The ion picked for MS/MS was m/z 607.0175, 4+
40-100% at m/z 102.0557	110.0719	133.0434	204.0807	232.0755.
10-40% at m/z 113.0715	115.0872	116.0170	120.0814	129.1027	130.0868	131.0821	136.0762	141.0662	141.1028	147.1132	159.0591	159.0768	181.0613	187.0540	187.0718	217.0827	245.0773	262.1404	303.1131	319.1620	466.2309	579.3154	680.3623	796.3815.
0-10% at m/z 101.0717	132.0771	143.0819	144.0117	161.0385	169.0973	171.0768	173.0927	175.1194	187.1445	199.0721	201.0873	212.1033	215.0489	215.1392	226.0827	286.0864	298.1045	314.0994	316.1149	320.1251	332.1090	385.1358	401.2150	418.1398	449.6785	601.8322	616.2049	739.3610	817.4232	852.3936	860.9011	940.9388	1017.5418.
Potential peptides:
1) C(cam)AADESAENC(cam)DK(cam)SLHTLFGDK (probable)
2) C(cam)AADESAENC(cam)D(cam)KSLHTLFGDK (outside chance)
Positional isomers that this scan does not fully resolve.
PTMs: carbamidomethylation on C1, carbamidomethylation on C10 and carbamidomethylation on K12 | Chemical formula: C98H153N29O39S2 | Mass error: +3.6 ppm | Intensity explained: 81% | Backbone bonds with an ion: 15 of 20 | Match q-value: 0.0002 | Protein match: Albumin (ALB, P35747) | Location: 77-97 | Observed mass: 2424.041 Da
Peak labels for the first candidate:
- a2, 204.0807
- a1, 133.0434
- Imm-H, 110.0719
- Imm-E, 102.0557
- b2, 232.0755
- internal SA-H2O, 141.0662
- y1, 147.1132
- y3, 319.1620
- y1-H2O, 129.1027
- y4, 466.2309
- Imm-F, 120.0814
- y1-NH3, 130.0868
- internal SA, 159.0768
- internal DE, 245.0773
- internal ES, 217.0827
- internal AD, 187.0718
- b3, 303.1131
- y6, 680.3623
- internal AA-CO, 115.0872
- internal SA-CO, 131.0821
- y5, 579.3154
- y13++, 796.3815
- y2, 262.1404
- y7, 817.4232
- internal ES-H2O, 199.0721
- internal AE, 201.0873
- b4, 418.1398
- internal AA, 143.0819
- internal TL-CO, 187.1445
- internal DES-H2O, 314.0994
- y9, 1017.5418
- y14-NH3++, 852.3936
- b6-H2O, 616.2049
- internal ADE, 316.1149
- y10++, 601.8322
- internal TL, 215.1392
- internal FGD, 320.1251
- internal DES, 332.1090
- y14++, 860.9011
- internal ADE-H2O, 298.1045
- y12++, 739.3610
- internal AE-CO, 173.0927

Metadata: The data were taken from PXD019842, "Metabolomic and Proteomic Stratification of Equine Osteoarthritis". Sampled organism(s): Equus caballus. The sample: material: synovial fluid; extract: native (no depletion). Protein digestion was performed with trypsin. Recorded on Q Exactive.